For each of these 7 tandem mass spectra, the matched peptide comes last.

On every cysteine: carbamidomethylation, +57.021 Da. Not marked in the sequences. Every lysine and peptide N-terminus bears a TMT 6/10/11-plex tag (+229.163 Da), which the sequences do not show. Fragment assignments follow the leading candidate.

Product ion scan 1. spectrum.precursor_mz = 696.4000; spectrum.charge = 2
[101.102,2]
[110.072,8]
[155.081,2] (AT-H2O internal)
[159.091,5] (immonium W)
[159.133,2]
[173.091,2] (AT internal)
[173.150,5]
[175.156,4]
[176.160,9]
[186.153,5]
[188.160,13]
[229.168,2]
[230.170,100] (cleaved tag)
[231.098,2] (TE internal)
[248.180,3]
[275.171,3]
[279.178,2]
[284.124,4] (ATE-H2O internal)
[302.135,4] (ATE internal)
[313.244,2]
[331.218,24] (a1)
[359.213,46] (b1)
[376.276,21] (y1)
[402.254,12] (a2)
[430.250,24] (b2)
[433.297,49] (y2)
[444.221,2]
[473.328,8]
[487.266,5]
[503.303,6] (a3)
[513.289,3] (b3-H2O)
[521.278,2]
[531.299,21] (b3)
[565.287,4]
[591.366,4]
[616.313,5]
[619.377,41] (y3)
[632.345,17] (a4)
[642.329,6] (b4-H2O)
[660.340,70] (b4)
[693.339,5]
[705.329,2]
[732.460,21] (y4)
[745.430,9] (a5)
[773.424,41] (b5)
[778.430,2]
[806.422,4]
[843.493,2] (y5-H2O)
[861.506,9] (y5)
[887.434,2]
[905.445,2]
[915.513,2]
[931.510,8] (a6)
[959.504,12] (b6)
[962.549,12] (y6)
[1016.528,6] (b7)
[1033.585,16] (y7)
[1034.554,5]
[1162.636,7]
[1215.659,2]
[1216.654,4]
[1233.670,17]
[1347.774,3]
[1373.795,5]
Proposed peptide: EATELWGK
Confidence: confident
Mass error: -0.5 ppm; Neutral mass: 1390.785 Da

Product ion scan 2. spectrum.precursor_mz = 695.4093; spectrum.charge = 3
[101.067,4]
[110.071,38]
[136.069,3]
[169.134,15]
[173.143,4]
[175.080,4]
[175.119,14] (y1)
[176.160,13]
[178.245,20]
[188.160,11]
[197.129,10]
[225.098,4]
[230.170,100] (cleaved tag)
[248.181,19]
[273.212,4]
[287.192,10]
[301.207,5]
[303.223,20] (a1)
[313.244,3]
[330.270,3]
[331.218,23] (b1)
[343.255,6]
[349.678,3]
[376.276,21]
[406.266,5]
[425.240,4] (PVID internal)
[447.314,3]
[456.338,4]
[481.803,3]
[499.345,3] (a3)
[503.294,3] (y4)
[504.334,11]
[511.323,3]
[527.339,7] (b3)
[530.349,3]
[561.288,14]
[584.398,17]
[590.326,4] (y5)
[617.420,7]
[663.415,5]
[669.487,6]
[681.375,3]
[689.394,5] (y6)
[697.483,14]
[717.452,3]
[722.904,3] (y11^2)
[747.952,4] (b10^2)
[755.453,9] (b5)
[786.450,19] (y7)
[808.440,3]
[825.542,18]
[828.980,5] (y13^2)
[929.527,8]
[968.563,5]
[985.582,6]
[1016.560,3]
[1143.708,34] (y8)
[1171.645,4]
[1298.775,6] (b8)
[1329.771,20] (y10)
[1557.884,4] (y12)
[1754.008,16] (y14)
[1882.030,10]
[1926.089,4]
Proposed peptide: TPVIDADKPVSSQLR
Confidence: confident
Mass error: +0.8 ppm; Neutral mass: 2083.206 Da

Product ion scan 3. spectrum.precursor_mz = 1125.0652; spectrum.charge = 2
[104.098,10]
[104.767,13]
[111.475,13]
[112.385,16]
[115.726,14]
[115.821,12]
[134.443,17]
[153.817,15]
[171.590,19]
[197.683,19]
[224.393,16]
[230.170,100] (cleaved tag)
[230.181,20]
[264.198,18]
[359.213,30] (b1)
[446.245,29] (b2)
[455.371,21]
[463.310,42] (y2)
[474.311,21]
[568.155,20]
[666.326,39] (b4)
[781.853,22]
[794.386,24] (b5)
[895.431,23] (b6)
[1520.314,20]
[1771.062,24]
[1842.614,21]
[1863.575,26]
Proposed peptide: ESYGQTETGLTCMVSK
Confidence: fairly confident
Mass error: +1.7 ppm; Neutral mass: 2248.116 Da

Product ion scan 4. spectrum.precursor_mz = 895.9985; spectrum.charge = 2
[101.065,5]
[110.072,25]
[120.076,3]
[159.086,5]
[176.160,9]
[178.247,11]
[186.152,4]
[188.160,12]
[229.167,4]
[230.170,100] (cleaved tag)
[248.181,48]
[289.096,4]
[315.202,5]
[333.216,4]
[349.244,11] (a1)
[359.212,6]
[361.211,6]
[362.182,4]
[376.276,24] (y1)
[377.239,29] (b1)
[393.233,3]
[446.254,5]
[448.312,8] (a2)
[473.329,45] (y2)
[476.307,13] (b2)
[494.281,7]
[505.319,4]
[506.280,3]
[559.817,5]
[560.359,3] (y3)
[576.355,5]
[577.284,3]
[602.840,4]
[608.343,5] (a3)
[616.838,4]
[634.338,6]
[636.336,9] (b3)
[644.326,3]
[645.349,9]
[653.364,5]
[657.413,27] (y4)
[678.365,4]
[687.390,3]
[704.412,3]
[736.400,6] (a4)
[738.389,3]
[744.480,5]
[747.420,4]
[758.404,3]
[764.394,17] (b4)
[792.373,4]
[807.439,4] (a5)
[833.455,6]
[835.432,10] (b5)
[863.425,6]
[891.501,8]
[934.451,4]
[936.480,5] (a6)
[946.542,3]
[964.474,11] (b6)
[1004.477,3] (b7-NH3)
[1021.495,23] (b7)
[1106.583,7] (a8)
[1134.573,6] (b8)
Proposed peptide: FVCQAEGIPSPK
Confidence: confident
Mass error: +1.2 ppm; Neutral mass: 1789.982 Da

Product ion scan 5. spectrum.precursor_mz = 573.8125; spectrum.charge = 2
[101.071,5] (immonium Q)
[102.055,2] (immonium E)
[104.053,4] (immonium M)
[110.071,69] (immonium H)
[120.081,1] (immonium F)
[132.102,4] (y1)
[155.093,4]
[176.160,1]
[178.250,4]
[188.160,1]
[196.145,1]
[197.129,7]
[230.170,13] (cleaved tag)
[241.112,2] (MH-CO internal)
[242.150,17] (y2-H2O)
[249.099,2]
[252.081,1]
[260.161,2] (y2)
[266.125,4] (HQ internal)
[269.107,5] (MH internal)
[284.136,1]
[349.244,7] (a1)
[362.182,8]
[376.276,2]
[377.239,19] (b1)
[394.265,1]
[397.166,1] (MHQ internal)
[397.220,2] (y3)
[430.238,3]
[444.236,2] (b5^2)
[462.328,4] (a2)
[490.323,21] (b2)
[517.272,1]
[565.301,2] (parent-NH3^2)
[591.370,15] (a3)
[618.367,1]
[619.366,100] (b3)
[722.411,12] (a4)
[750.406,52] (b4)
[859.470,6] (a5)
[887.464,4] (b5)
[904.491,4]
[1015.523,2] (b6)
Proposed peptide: FLEMHQL
Confidence: confident
Mass error: -0.1 ppm; Neutral mass: 1145.610 Da

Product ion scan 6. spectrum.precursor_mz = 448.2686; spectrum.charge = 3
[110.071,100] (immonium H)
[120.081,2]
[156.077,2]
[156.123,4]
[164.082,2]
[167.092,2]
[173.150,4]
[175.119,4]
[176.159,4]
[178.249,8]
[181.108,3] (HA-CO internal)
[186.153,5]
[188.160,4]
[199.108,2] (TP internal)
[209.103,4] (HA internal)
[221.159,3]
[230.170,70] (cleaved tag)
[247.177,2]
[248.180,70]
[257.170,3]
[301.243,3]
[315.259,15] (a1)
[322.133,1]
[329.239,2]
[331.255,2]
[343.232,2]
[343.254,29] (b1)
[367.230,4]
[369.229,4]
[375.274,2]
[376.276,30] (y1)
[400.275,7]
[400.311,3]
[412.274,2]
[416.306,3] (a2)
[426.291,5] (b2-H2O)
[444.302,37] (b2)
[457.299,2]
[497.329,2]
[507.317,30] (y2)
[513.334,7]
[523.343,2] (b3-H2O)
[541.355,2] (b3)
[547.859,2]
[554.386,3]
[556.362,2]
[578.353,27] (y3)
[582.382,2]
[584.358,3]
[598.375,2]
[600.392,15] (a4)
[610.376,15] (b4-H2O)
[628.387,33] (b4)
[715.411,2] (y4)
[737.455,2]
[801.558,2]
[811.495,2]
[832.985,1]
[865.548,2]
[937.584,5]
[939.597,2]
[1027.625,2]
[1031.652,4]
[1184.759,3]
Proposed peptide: ITPSHAMK
Confidence: confident
Mass error: -0.3 ppm; Neutral mass: 1341.784 Da

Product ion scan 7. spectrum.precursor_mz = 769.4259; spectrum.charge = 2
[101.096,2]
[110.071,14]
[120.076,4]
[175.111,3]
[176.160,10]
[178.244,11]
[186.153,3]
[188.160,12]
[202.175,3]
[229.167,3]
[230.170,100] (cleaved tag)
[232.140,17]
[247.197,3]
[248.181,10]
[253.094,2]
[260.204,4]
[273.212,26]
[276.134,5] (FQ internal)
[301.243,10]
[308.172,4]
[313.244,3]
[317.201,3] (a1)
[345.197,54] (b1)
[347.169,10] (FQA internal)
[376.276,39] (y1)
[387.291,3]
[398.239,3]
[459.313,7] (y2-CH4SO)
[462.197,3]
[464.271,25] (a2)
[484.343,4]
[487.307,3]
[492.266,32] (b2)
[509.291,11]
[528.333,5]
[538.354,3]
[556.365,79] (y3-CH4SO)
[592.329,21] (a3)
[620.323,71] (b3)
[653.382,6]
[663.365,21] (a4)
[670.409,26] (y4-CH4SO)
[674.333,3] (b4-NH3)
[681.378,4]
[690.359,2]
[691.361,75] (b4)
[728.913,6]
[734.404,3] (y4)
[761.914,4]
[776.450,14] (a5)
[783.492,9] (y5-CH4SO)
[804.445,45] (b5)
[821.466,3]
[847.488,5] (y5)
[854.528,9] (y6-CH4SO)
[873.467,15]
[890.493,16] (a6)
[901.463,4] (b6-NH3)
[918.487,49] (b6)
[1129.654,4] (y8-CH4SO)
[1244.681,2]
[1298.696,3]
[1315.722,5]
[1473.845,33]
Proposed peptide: DFQALNPM[Oxidation]K
Confidence: confident
Mass error: -0.2 ppm; Neutral mass: 1536.837 Da

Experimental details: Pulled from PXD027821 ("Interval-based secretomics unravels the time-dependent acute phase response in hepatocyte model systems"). The sample was sourced from Homo sapiens. Proteolysis was carried out with trypsin. These spectra were measured on Q Exactive.